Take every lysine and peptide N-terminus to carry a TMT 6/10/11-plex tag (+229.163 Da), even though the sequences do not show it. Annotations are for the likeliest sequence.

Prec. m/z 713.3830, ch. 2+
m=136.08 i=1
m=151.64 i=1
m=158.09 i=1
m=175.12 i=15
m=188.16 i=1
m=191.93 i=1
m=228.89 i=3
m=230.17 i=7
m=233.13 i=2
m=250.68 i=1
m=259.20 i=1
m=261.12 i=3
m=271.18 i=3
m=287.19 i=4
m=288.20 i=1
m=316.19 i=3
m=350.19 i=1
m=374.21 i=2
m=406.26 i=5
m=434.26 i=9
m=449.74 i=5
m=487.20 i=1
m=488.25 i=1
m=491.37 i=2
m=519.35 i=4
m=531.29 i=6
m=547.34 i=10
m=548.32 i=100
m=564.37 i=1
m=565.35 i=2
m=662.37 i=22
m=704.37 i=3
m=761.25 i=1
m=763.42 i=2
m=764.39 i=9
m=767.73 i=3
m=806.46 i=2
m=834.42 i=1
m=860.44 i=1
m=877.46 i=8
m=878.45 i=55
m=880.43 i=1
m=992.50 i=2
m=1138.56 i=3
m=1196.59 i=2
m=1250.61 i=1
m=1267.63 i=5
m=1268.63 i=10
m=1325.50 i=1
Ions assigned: 136.08 Y immonium; 158.09 y1-NH3; 175.12 y1; 230.17 whole tag; 233.13 int PY-CO; 259.20 a1; 261.12 int PY; 271.18 y2-NH3; 287.19 b1; 288.20 y2; 374.21 int PYL; 406.26 a2; 434.26 b2; 519.35 a3; 531.29 y4-NH3; 547.34 b3; 548.32 y4; 662.37 b4; 704.37 prec-H2O++; 763.42 b5; 764.39 y6; 860.44 b6-H2O; 878.45 b6; 992.50 y8; 1138.56 b8
Sequence: GFIN(deam)TDPYLR
ID confidence: almost certain
Other candidates: none in contention
Modified residues: deamidation on N4; Theoretical neutral mass: 1424.7503 Da; Matched intensity: 82%; Cleavages seen: 8 of 9; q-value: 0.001; Precursor neutral mass: 1424.751 Da; Residues whose order the peaks leave open: P7-Y8

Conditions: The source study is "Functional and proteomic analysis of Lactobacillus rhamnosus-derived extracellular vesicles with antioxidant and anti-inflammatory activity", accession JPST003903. The biological material was derived from Lacticaseibacillus rhamnosus. The sample: strain: BS-Pro-8 (KCTC 15876BP); material: bacterial vesicles (extracellular vesicles and cell-derived vesicles, pooled); method: TMT 6-plex, nano-LC C18, Orbitrap Exploris 480; tmt channels: extracellular vesicles and cell-derived vesicles. Proteins were subjected to digestion with trypsin. The data were collected using HCD fragmentation.